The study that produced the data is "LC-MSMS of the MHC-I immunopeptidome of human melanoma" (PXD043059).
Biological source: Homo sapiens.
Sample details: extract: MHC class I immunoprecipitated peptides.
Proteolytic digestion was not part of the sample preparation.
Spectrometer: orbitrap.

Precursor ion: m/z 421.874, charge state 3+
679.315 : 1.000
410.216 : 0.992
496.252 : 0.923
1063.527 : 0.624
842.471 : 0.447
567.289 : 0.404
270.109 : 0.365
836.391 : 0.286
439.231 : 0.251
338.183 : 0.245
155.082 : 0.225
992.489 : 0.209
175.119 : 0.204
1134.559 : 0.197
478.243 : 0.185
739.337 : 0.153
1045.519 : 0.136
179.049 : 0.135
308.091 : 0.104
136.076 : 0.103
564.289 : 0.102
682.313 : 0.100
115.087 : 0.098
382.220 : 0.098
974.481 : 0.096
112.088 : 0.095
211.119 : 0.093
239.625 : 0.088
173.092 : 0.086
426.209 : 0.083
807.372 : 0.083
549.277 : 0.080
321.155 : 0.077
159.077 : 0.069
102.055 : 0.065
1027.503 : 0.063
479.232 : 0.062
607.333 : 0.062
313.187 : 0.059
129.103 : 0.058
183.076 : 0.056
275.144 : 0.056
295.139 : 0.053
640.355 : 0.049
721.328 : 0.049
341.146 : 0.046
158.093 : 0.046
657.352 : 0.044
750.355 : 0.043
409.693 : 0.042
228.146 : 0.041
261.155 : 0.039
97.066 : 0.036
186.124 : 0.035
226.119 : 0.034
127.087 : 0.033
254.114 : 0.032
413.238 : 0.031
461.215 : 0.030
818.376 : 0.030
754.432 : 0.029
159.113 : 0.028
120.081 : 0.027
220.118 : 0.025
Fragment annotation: 102.055 a1 | 112.088 immonium R-17 | 127.087 int PG-28 | 136.076 immonium Y | 155.082 int PG | 158.093 y1-17 | 159.077 int GT | 173.092 a2 | 175.119 y1 | 183.076 b2-18 | 220.118 y3^2+ | 228.146 int AR | 239.625 y4-18^2+ | 254.114 b3-18 | 270.109 int PGD | 275.144 y5-18^2+ | 321.155 y2-17 | 338.183 y2 | 341.146 int PGDA | 382.220 int ARPG | 409.693 y8-18^2+ | 410.216 b4-18 | 426.209 int RPGD | 439.231 y3 | 478.243 y4-18 | 496.252 y4 | 549.277 y5-18 | 564.289 b6-18 | 567.289 y5 | 679.315 b7-18 | 682.313 y6 | 721.328 y7-18 | 739.337 y7 | 750.355 b8-18 | 807.372 b9-18 | 818.376 y8-18 | 836.391 y8 | 974.481 y9-18 | 992.489 y9 | 1045.519 y10-18 | 1063.527 y10 | 1134.559 y11
Proposed sequence: EAARPGDAGTYR
Posterior probability: 0.99
Mods: none; Theoretical neutral mass: 1262.6004 Da; Share of listed intensity explained: 83%; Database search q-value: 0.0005; From protein: Immunoglobulin superfamily member 8 (IGSF8, Q969P0); Protein's organism: Homo sapiens; Precursor neutral mass: 1262.600 Da